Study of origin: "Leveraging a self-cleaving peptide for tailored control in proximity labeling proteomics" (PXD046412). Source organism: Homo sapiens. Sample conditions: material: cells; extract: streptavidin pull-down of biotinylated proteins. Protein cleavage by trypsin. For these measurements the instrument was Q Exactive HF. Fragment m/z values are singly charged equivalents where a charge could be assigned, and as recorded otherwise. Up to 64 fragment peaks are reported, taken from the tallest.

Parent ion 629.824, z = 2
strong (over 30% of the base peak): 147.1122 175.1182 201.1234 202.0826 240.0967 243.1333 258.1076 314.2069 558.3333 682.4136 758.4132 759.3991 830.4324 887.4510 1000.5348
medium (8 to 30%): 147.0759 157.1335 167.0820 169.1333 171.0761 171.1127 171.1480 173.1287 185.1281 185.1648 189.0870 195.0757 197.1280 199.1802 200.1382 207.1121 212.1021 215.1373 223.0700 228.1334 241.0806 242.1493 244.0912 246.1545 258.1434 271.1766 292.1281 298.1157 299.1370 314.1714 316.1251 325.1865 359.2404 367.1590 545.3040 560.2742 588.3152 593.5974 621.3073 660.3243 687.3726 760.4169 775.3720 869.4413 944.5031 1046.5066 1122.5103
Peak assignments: 175.1182 [y1], 545.3040 [y4], 660.3243 [y5], 759.3991 [y6], 830.4324 [y7], 202.0826 [b2], 316.1251 [b3], 298.1157 [b3-H2O], 621.3073 [precursor-NH3++]
Rank 1: SNNLAVDQLER
Estimated confidence: 0.95
Modifications: none | Theoretical neutral mass: 1257.6313 Da | Cleavages seen: 7 of 10 | Source protein: ATPase family AAA domain-containing protein 2B (ATAD2B, Q9ULI0) | Species: Homo sapiens
Probable second peptide in the scan: EQLEAEAQALR/2 at m/z 629.33, with 258.1076 [b2], 359.2404 [y3], 558.3333 [y5], 758.4132 [y7], 1000.5348 [y9]